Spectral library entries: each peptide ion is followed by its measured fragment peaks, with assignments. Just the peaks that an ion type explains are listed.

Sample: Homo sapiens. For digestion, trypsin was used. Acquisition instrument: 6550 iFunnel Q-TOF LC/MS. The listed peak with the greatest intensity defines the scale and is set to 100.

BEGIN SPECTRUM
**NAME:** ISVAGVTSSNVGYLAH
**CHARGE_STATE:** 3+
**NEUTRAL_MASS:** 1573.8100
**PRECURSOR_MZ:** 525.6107
peak_mz | Height (%) | annotation
---: | ---: | ---:
173.130 | 25 | a2+
183.108 | 24 | b2-H2O+
201.121 | 65 | b2+
227.112 | 39 | y2+
276.115 | 29 | internal-TSS
282.179 | 27 | b3-H2O+
300.188 | 21 | b3+
340.199 | 47 | y3+
371.226 | 26 | b4+
405.208 | 42 | internal-GYLA
410.236 | 24 | b5-H2O+
465.719 | 28 | y9-NH3++
509.302 | 41 | b6-H2O+
527.313 | 26 | b6+
560.284 | 100 | y5+
602.794 | 28 | y12++
628.358 | 46 | b7+
722.859 | 21 | y15-NH3++
773.384 | 26 | y7+
843.388 | 32 | y8-NH3+
916.471 | 32 | b10+
1048.492 | 27 | y10+
END SPECTRUM
Estimated confidence: firm, 99%